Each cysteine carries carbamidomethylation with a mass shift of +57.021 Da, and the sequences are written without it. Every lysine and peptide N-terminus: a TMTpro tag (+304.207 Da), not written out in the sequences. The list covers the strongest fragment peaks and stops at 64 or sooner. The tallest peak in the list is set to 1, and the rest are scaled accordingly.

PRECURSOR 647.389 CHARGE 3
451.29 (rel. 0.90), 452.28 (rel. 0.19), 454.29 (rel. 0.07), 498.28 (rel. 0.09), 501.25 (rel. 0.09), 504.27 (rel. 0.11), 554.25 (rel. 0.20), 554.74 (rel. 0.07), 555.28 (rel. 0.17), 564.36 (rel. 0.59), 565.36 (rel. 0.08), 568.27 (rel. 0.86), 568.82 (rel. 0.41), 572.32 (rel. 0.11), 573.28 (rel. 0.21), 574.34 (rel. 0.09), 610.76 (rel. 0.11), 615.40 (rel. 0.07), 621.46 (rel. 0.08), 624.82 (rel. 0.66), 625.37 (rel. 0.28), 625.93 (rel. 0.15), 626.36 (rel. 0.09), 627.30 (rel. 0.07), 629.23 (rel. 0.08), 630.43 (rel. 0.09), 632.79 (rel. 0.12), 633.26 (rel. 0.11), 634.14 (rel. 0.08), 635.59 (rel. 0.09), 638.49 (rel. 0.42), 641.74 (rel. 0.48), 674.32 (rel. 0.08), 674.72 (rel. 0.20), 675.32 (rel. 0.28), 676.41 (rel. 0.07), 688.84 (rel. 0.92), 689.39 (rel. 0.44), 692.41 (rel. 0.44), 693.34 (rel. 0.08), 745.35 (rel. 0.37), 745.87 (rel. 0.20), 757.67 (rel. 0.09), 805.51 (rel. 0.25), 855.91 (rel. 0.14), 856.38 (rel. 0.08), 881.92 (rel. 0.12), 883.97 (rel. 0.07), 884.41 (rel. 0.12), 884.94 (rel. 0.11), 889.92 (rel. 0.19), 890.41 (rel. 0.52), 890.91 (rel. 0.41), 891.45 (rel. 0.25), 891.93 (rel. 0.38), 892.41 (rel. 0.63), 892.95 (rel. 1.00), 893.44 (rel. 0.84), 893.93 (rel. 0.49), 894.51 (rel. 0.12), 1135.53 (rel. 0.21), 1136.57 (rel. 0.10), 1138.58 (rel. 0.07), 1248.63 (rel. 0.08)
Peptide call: RPYTNAQIQIK 99%
Molecular formula: C75[13C]14H148N20[15N]4O23 | Intensity explained: 39% | Cleavages seen: 6 of 10 | From protein: Cell division cycle 7-related protein kinase (CDC7, O00311) | Location: 258-268 | Species: Homo sapiens | Neutral mass: 1939.145 Da
Fragment annotation: 451.29 = y1, 452.28 = y1 isotope, 504.27 = b6++, 564.36 = y2, 565.36 = y2 isotope, 568.27 = b7++, 610.76 = y8++, 624.82 = b8++, 641.74 = precursor-H2O+++, 674.32 = y3-H2O, 688.84 = b9++, 692.41 = y3, 745.35 = b10++, 805.51 = y4, 1135.53 = b7, 1136.57 = b7 isotope, 1248.63 = b8

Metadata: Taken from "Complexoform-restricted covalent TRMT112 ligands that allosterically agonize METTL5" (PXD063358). The sample originates from Homo sapiens. Proteins were subjected to digestion with trypsin. For these spectra the fragmentation method was CID. Low-resolution MS/MS; allow 0.5 m/z on fragment masses.